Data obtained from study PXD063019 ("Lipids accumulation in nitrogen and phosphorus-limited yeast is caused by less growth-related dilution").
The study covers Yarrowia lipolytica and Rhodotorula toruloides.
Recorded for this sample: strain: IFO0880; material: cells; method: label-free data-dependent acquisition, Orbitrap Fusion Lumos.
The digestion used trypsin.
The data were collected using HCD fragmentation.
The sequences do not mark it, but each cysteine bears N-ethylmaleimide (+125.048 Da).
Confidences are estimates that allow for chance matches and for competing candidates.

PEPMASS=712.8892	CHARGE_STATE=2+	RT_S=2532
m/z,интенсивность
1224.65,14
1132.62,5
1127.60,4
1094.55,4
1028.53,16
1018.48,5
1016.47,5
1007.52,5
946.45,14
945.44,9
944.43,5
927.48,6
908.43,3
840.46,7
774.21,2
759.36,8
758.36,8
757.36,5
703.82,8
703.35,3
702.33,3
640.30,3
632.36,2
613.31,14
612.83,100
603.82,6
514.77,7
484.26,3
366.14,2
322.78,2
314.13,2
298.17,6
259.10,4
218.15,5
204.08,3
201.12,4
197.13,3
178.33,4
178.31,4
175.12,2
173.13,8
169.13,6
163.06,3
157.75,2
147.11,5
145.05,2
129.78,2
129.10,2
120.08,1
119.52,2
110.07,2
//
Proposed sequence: SLPVTSHADSVIAK, 0.99
Modified residues: none | Calculated mass: 1423.7671 Da | Precursor mass error: -2.3 ppm | Bond coverage: 10 of 13 | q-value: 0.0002 | Neutral mass: 1423.764 Da
Matched peaks:
| m/z | ion |
|---|---|
| 147.11 | y1 |
| 218.15 | y2 |
| 632.36 | y6 |
| 840.46 | y8 |
| 927.48 | y9 |
| 1028.53 | y10 |
| 514.77 | y10(2+) |
| 1127.60 | y11 |
| 1224.65 | y12 |
| 612.83 | y12(2+) |
| 201.12 | b2 |
| 298.17 | b3 |
| 908.43 | b9 |
| 1094.55 | b11 |
| 129.10 | y1-H2O |
| 603.82 | y12-H2O(2+) |
| 173.13 | a2 |
| 169.13 | internal PV-CO |
| 197.13 | internal PV |
| 110.07 | imm. H |